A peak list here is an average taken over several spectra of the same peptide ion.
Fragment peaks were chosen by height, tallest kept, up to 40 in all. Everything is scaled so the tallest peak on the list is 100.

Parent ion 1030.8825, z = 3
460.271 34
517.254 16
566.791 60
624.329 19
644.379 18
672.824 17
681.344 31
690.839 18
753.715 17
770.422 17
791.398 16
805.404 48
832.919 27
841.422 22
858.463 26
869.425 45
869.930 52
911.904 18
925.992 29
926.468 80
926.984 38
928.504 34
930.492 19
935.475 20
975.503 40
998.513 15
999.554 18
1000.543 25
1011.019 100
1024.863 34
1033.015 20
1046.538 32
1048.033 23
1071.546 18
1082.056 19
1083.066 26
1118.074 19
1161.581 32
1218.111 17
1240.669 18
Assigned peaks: 460.271: y4; 770.422: y7 +NPV; 928.504: y9 +AS; 999.554: y10 +A; 1240.669: y13 +VAA; 517.254: b11 2+; 566.791: b12 2+ +V; 681.344: b15 2+ +AAS; 805.404: b17 2+ +FT; 869.425: b19 2+ +AG; 975.503: b21 2+ +IV; 1011.019: b22 2+ +A; 1046.538: b23 2+ +A; 1082.056: b24 2+ +A; 1218.111: b27 2+ +ASN; 672.824: b15-NH3 2+; 1024.863: prec-H2O 3+; 869.930: b19 2+ isotope
Interpretation: RGPGADGLATHVAASFTAGIVAAAASNPVDVVK
Confidence: probable
PTMs: none; Formula: C135H220N40O43; Explained intensity: 54%; Cleavages seen: 13 of 32

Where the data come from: organism=Zea mays. Method used for fragmentation: CID.